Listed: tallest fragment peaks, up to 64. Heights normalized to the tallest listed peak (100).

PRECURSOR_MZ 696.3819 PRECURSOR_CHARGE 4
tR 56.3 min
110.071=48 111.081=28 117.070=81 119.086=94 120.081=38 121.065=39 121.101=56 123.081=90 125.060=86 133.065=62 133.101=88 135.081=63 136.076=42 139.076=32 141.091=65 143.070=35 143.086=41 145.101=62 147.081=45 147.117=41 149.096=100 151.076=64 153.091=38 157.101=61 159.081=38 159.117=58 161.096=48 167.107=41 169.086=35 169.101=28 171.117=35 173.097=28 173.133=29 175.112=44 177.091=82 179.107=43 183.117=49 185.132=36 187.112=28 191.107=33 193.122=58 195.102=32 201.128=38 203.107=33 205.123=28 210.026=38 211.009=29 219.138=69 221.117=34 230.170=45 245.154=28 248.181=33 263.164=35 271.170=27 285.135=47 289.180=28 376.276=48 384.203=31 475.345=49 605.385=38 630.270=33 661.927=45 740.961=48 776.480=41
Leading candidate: FHVMDVQGSTEASAIK[TMT6plex]DYVVK[TMT6plex]
Certainty: 90%
Other candidates: none in contention
Formula: C119[13C]8H202N28[15N]2O37S
Precursor mass error: +7.5 ppm
Share of listed intensity explained: 20%
Bonds covered: 9 of 20
Protein match: Protein disulfide-isomerase A4 (Pdia4, P08003)
Position in protein: 364-384
Organism: Mus musculus
Order taken from the database: F1-H2, M4-D5, V6-E11, S13-A14, K16-V19
Assigned peaks:
| m/z | ion |
|---|---|
| 110.07 | imm. H |
| 120.08 | imm. F |
| 136.08 | imm. Y |
| 143.07 | b2^2 |
| 230.17 | intact tag |
| 285.14 | b2 |
| 376.28 | y1 |
| 384.20 | b3 |
| 475.35 | y2 |
| 605.39 | y6^2 |
| 630.27 | b5 |
| 661.93 | y7^2 |
| 740.96 | y9^2 |
| 776.48 | y10^2 |

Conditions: Sample species: Mus musculus. Recorded for this sample: strain: C57BL/6N; material: small intestine; extract: glycopeptide enriched (ZIC-HILIC); sex: 5 male and 5 female mice plus pooled reference in one TMT set. Digestion of the proteins employed trypsin. The measurements used Orbitrap Exploris 240 as the mass spectrometer and HCD for fragmentation.